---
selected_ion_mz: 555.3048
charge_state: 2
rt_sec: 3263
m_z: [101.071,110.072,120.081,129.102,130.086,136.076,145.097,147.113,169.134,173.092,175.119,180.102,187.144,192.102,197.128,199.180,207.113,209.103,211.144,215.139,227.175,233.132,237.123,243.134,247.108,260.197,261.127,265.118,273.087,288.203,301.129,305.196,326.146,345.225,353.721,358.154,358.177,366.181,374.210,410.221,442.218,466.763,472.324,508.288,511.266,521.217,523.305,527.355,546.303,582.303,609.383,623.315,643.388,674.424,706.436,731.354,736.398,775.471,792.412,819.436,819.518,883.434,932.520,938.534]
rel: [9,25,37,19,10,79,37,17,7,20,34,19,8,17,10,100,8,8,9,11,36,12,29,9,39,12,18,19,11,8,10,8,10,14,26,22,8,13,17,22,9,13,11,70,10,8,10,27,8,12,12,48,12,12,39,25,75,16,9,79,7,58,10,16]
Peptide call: LLM[Oxidation]LDYGLR
How sure: 0.99
Modified residues: oxidation on M3
Chemical formula: C50H84N12O14S
Monoisotopic mass: 1108.5951 Da
Precursor error: -0.0 ppm
Bonds covered: 7 of 8
From protein: Interferon-induced very large GTPase 1 (Gvin3, Q3U0G9)
Protein's organism: Mus musculus
Neutral mass: 1108.595 Da
What each peak is:
199.180: a2
819.436: y7-CH4SO
136.076: immonium Y
736.398: y6
508.288: y4
883.434: y7
623.315: y5
227.175: b2
175.119: y1
410.221: y7-CH4SO^2
374.210: b3
345.225: y3
523.305: p-CH4SO^2
932.520: y8-CH4SO
442.218: y7^2
288.203: y2
546.303: p-H2O^2

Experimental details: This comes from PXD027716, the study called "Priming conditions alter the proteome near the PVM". The origin of the sample is Mus musculus. The sample: strain: T. gondii ME49 expressing GFP and luciferase; material: bone marrow-derived dendritic cells; treatment: Toxoplasma gondii infection; time: 2 h post-infection. Digestion of the proteins employed trypsin. The instrument in this experiment was Q Exactive HF; ions were fragmented by HCD.